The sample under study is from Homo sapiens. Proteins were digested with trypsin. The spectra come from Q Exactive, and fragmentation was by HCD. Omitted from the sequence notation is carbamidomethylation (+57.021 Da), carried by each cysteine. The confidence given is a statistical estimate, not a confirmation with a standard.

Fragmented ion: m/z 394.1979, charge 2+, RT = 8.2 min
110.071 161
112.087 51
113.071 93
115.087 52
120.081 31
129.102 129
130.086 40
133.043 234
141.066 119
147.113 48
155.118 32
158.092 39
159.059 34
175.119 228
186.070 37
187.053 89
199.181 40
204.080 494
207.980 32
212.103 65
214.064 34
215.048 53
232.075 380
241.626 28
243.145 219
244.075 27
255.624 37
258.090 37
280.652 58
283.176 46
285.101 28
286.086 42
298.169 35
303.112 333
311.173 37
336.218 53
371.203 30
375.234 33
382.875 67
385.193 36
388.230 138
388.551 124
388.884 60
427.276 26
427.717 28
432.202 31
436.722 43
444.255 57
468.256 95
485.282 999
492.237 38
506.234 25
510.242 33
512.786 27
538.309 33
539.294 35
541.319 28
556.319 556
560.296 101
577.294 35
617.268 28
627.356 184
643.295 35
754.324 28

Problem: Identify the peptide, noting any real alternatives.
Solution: {"CAAPGGVR": 0.99}

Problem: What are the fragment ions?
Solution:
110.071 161 none
112.087 51 imm. R-NH3
113.071 93 none
115.087 52 none
120.081 31 none
129.102 129 none
130.086 40 none
133.043 234 a1
141.066 119 none
147.113 48 none
155.118 32 none
158.092 39 y1-NH3
159.059 34 none
175.119 228 y1
186.070 37 none
187.053 89 none
199.181 40 none
204.080 494 a2
207.980 32 none
212.103 65 int(PGG)
214.064 34 b2-H2O
215.048 53 none
232.075 380 b2
241.626 28 none
243.145 219 y5²⁺
244.075 27 none
255.624 37 none
258.090 37 none
280.652 58 none
283.176 46 none
285.101 28 b3-H2O
286.086 42 none
298.169 35 none
303.112 333 b3
311.173 37 int(PGGV)
336.218 53 none
371.203 30 y4-NH3
375.234 33 none
382.875 67 none
385.193 36 precursor-H2O²⁺
388.230 138 y4
388.551 124 none
388.884 60 none
427.276 26 none
427.717 28 none
432.202 31 none
436.722 43 none
444.255 57 none
468.256 95 y5-NH3
485.282 999 y5
492.237 38 none
506.234 25 none
510.242 33 none
512.786 27 none
538.309 33 none
539.294 35 y6-NH3
541.319 28 none
556.319 556 y6
560.296 101 none
577.294 35 none
617.268 28 none
627.356 184 y7
643.295 35 none
754.324 28 none